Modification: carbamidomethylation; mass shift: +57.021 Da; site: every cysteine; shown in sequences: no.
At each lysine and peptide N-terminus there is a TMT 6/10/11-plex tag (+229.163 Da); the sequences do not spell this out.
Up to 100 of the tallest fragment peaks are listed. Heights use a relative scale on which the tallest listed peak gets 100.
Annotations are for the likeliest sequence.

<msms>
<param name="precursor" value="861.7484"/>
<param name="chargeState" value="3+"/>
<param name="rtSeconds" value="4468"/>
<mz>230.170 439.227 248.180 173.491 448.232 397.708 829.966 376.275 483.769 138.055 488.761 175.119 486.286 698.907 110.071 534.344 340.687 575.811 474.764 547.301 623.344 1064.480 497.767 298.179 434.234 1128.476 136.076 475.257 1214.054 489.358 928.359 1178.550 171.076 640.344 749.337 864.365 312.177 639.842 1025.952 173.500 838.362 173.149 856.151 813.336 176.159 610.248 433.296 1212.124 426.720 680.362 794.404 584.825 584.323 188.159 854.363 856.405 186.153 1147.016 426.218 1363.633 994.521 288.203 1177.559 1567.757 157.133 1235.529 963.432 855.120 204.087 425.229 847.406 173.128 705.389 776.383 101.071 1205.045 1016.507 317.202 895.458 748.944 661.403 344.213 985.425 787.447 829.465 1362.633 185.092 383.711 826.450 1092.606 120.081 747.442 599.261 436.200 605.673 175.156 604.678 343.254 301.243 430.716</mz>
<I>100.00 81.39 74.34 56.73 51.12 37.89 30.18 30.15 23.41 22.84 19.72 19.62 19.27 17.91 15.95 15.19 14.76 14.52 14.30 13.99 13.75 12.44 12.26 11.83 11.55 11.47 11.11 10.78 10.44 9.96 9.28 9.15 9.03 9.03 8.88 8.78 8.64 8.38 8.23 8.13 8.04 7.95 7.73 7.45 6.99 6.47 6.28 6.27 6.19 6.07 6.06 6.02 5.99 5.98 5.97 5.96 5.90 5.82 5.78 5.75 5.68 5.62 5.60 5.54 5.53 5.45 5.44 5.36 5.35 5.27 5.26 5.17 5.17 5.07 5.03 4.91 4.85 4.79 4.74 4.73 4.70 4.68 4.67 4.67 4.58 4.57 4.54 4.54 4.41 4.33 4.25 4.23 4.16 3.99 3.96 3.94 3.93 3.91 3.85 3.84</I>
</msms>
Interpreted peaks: 101.071 is immonium Q, 110.071 is immonium H, 136.076 is immonium Y, 175.119 is y1, 230.170 is cleaved tag, 312.177 is b3++, 340.687 is b4++, 397.708 is b5++, 436.200 is y4, 439.227 is b6-H2O++, 448.232 is b6++, 486.286 is b2, 488.761 is b7-H2O++, 497.767 is b7++, 547.301 is b8++, 575.811 is b9++, 599.261 is y5, 623.344 is b3, 639.842 is b10++, 640.344 is b10++ isotope, 680.362 is b4, 794.404 is b5, 813.336 is y7-CH4SO, 895.458 is b6, 928.359 is y8-CH4SO, 994.521 is b7, 1128.476 is y10-CH4SO
Best match: QQHGNTVVGQITVDM(+15.99)MYGGM(+15.99)R
P(correct): 50%
Other contenders: QQHGNTVVGQITVDMM(+15.99)YGGM(+15.99)R, 50%
Same sequence; the site is what is uncertain.
Neutral mass: 2582.223 Da

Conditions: The sample analysed here came from Sus scrofa domesticus. Recorded for this sample: strain: Large White; material: myocardial tissue. Proteins were cut into peptides with trypsin. How were the spectra acquired? On Orbitrap Fusion, using HCD.